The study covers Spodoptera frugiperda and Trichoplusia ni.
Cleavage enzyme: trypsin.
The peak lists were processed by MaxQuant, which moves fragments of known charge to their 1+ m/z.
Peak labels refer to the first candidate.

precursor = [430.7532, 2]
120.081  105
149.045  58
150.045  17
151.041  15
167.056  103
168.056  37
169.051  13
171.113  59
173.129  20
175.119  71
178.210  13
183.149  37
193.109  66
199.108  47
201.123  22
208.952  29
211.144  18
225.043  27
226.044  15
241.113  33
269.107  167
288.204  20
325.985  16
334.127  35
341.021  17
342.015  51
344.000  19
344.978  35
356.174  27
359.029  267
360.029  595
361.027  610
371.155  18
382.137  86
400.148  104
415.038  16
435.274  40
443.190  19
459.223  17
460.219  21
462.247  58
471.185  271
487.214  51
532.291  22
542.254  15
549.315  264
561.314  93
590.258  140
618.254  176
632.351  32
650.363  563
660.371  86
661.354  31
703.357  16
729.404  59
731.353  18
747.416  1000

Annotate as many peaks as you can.
175.119: y1 +R
288.204: y2 +L
435.274: y3 +F
549.315: y4 +N
650.363: y5 +T
747.416: y6 +P
211.144: b2 +IP
532.291: y4-17
632.351: y5-18
729.404: y6-18
183.149: a2
460.219: internal PTNF
120.081: F immonium

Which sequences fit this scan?
IPTNFLR
ID confidence: 99%

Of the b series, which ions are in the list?
b2.

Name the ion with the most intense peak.
m/z 747.416 is assigned as y6, that is, the last 6 residues (PTNFLR), charge 1+.